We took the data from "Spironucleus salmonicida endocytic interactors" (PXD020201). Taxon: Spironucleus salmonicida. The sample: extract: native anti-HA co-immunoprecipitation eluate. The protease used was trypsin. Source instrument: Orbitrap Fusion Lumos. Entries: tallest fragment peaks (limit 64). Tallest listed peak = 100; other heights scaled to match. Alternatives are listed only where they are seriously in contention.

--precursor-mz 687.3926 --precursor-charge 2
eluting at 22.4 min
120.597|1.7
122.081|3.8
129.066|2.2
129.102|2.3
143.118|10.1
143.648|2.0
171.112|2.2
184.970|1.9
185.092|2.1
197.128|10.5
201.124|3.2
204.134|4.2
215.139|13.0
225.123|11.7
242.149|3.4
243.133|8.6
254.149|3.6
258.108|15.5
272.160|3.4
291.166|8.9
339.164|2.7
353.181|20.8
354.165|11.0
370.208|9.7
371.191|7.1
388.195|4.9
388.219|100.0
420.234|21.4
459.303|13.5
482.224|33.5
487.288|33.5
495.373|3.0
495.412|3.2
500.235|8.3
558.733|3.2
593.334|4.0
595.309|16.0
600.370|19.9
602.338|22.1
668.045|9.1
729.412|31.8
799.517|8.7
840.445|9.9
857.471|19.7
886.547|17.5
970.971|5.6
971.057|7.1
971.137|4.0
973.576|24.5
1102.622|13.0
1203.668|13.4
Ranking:
  GLTESSINLGKVR (confidence 99%)
Theoretical neutral mass: 1372.7674 Da
Matched intensity: 28%
Species: Spironucleus salmonicida
Neutral mass: 1372.771 Da
Interpreted peaks:
a2	143.118
b2	171.112
b3-18	254.149
b3	272.160
y4	459.303
y9^2+	487.288
y11-18^2+	593.334
y11^2+	602.338
y7	799.517
y8	886.547
y9	973.576
y10	1102.622
y11	1203.668